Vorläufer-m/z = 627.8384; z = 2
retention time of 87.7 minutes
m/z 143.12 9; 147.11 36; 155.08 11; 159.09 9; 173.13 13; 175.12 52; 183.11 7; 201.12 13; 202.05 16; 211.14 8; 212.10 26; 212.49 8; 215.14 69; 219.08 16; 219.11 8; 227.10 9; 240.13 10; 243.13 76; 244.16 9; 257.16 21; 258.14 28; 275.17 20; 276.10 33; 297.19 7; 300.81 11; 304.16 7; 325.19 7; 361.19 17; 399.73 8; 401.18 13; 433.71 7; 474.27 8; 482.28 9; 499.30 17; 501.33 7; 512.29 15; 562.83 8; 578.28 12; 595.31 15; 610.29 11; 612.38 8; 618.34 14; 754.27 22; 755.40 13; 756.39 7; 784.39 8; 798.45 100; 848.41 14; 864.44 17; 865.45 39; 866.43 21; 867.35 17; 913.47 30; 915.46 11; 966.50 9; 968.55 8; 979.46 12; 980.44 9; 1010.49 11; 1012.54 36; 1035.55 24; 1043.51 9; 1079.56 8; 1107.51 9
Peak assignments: y1 +R = 175.12, y4 +Q[+0.9840]AV = 474.27, y7 +PNI = 798.45, y7++ = 399.73, y8 +D = 913.47, y9 +V = 1012.54, b2 +LE = 243.13, y2-NH3 = 257.16, a2 = 215.14, internal PNI = 325.19
Peptide candidates:
#1 LEVDPNIQ[+0.9840]AVR (likely)
#2 LEVDPN[+0.9840]IQAVR (long shot)
The doubt is over which residue is modified.

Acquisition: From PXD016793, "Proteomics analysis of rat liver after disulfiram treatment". Biological source: Rattus norvegicus. The sample: strain: Sprague-Dawley; material: liver; treatment: none (standard diet alone); dose: 0 mg/kg body weight; medium: standard diet; time: 12 weeks. Proteolysis was carried out with trypsin. Instrument: Q Exactive; fragmentation: HCD.